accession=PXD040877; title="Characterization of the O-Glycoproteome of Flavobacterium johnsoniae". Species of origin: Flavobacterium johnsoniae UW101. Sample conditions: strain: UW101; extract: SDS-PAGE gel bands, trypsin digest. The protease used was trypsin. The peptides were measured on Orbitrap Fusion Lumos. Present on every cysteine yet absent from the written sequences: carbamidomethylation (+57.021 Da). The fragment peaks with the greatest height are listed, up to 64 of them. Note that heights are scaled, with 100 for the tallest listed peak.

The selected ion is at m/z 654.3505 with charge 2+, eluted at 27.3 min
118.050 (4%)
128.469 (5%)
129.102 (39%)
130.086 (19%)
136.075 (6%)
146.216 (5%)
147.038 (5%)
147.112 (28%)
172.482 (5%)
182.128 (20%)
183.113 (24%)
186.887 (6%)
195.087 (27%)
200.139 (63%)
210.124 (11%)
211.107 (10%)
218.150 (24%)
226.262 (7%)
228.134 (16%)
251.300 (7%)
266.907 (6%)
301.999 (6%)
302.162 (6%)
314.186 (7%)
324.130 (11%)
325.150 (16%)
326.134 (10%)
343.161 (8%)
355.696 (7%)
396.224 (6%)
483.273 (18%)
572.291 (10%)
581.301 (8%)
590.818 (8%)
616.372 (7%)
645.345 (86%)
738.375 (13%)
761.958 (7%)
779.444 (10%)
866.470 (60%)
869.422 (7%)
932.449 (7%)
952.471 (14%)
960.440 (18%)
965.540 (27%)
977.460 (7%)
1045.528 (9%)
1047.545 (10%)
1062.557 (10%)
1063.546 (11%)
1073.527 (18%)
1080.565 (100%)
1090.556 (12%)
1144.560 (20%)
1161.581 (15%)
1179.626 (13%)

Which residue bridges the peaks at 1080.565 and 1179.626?
The gap comes to 99.061. The residue that fits is valine (V), residue mass 99.068.

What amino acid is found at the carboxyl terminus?
The residue is lysine (K).

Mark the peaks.
147.112 -> y1+ +K; 218.150 -> y2+ +A; 616.372 -> y5+ +REI; 779.444 -> y6+ +Y; 866.470 -> y7+ +S; 965.540 -> y8+ +V; 483.273 -> y8++; 1080.565 -> y9+ +D; 1179.626 -> y10+ +V; 228.134 -> b2+ +QV; 343.161 -> b3+ +D; 977.460 -> b8+; 1090.556 -> b9+ +I; 1161.581 -> b10+ +A; 581.301 -> b10++; 129.102 -> y1-H2O+; 130.086 -> y1-NH3+; 1062.557 -> y9-H2O+; 1063.546 -> y9-NH3+; 210.124 -> b2-H2O+; 211.107 -> b2-NH3+; 325.150 -> b3-H2O+; 326.134 -> b3-NH3+; 960.440 -> b8-NH3+; 1073.527 -> b9-NH3+; 1144.560 -> b10-NH3+; 572.291 -> b10-H2O++; 200.139 -> a2+; 645.345 -> precursor-H2O++; 136.075 -> immonium Y

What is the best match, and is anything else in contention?
QVDVSYREIAK
Confidence: secure, 99%

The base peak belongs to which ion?
The peak at m/z 1080.565 comes from y9+, that is, the last 9 residues (DVSYREIAK), charge 1+.

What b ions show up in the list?
b2, b3, b8, b9 and b10.

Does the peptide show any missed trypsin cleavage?
The number of missed sites is 1: after R7.

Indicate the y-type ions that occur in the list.
y1, y2, y5, y6, y7, y8, y9 and y10.